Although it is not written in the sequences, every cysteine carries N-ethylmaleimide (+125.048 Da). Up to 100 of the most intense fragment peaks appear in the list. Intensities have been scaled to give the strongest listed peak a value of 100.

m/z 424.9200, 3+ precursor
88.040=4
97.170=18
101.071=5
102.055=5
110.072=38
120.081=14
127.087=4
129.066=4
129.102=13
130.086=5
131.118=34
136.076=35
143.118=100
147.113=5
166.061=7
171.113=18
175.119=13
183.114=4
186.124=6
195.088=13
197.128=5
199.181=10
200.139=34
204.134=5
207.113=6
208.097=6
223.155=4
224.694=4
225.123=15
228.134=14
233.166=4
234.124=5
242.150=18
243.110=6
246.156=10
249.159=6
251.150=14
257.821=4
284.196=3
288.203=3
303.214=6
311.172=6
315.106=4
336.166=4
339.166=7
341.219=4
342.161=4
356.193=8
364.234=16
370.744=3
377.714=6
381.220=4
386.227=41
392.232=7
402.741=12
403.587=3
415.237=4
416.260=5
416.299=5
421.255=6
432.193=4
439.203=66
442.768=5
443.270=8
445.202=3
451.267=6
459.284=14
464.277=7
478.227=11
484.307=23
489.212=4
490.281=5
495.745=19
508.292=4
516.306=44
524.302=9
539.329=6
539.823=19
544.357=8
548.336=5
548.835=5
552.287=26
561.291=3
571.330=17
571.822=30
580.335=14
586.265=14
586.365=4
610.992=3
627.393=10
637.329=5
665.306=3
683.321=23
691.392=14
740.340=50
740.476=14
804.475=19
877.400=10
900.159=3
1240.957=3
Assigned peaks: y1 +K at 147.113 | y2 +R at 303.214 | y3 +L at 416.299 | y4 +Q at 544.357 | y5 +M[Oxidation] at 691.392 | y6 +L at 804.475 | y6²⁺ at 402.741 | y7²⁺ +I at 459.284 | y8²⁺ +N at 516.306 | y9²⁺ +Q at 580.335 | b2 +LQ at 242.150 | b3 +N at 356.193 | y1-H2O at 129.102 | y1-NH3 at 130.086 | y3-NH3²⁺ at 200.139 | y5-CH4SO at 627.393 | y6-CH4SO at 740.476 | y6-CH4SO²⁺ at 370.744 | y8-CH4SO²⁺ at 484.307 | y9-CH4SO²⁺ at 548.336 | y9-NH3²⁺ at 571.822 | b2-NH3 at 225.123 | b3-NH3 at 339.166 | b4-H2O at 451.267 | precursor-CH4SO³⁺ at 403.587 | internal NIL at 341.219 | imm(Q) at 101.071 | y9-CH4SO²⁺ iso1 at 548.835
Top candidate: LQNILM[Oxidation]QLRK
How sure: confident
Lower-ranked matches: none
Calculated monoisotopic mass: 1271.7384 Da; Error: -0.2 ppm; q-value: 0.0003; Species: Drosophila melanogaster; Precursor neutral mass: 1271.738 Da
Likely also present: GLLLHGPPGCGK, 3+, precursor 425.23. Ions: b2 at 171.113 | y2 at 204.134 | b3 at 284.196 | y3 at 432.193 | y4 at 489.212 | y5 at 586.265 | y6 at 683.321 | y7 at 740.340 | y8 at 877.400

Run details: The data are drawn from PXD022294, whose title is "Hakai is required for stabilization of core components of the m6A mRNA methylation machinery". In terms of species, the sample is from Drosophila melanogaster. Experimental condition: strain: S2R+; material: cells; genotype: control knockdown (lacZ dsRNA). For digestion, trypsin was used. Fragmentation: HCD; instrument: Q Exactive Plus.